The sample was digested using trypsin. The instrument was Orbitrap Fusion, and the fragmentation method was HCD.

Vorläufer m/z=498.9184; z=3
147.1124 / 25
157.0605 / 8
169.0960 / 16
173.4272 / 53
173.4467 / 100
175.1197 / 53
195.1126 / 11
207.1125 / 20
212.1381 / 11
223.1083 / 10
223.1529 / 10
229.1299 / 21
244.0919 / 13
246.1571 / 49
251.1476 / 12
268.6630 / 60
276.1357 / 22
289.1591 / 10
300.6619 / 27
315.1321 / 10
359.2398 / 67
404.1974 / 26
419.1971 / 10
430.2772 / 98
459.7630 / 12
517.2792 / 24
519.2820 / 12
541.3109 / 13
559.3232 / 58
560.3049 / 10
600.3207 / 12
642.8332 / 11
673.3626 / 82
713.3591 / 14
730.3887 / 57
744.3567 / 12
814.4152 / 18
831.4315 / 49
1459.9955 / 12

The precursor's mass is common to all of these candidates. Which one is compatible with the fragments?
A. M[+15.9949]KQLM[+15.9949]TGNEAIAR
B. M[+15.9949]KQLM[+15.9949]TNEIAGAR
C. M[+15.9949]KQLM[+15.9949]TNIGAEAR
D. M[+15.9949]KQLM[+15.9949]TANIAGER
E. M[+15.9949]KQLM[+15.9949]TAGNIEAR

A. Tally of matched b and y ions: 11 for A, 7 for B, 7 for C, 6 for D and 7 for E.

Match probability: 99%
Annotated peaks: 175.1197: y1; 212.1381: b2-CH4SO; 229.1299: y2-NH3; 244.0919: int NE; 246.1571: y2; 276.1357: b2; 315.1321: int NEA; 359.2398: y3; 404.1974: b3; 419.1971: int LM[+15.9949]TG; 430.2772: y4; 517.2792: b4; 541.3109: y5-H2O; 559.3232: y5; 600.3207: b5-CH4SO; 673.3626: y6; 713.3591: y7-NH3; 730.3887: y7; 814.4152: y8-NH3; 831.4315: y8